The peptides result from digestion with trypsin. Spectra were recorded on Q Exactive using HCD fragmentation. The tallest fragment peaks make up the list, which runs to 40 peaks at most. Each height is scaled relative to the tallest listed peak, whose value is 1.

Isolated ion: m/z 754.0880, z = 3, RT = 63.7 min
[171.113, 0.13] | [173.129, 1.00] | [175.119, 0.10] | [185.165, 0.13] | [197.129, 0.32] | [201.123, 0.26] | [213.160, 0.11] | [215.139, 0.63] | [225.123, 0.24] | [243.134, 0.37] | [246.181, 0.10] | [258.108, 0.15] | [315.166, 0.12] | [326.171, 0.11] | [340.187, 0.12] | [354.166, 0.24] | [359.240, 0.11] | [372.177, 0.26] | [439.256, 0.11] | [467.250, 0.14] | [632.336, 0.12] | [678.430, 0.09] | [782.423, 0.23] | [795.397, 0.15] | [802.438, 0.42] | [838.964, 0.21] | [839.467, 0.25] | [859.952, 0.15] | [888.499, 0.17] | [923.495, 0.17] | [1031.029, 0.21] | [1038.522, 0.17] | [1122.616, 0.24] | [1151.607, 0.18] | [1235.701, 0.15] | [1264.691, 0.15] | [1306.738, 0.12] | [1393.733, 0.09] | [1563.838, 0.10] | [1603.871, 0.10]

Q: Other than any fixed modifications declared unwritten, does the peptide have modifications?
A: No, there is none to report.

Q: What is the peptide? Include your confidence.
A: {"ELEIVLGEAALTDLDRLYVK": 0.99}

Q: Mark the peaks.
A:
a2	215.139
b2	243.134
b3	372.177
y15²⁺ iso1	839.467
y9	1122.616
b3-H2O	354.166
b2-H2O	225.123
y14²⁺	782.423
y15²⁺	838.964
y16²⁺	888.499
GEA internal	258.108
y10	1235.701
b4-H2O	467.250
y11	1306.738
y2	246.181
y14	1563.838
y5	678.430

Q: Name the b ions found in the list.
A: b2 and b3.

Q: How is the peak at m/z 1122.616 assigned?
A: m/z 1122.616 is y9: the last 9 residues (TDLDRLYVK), charge 1+.

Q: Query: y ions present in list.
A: y2, y5, y9, y10, y11, y14, y15 and y16.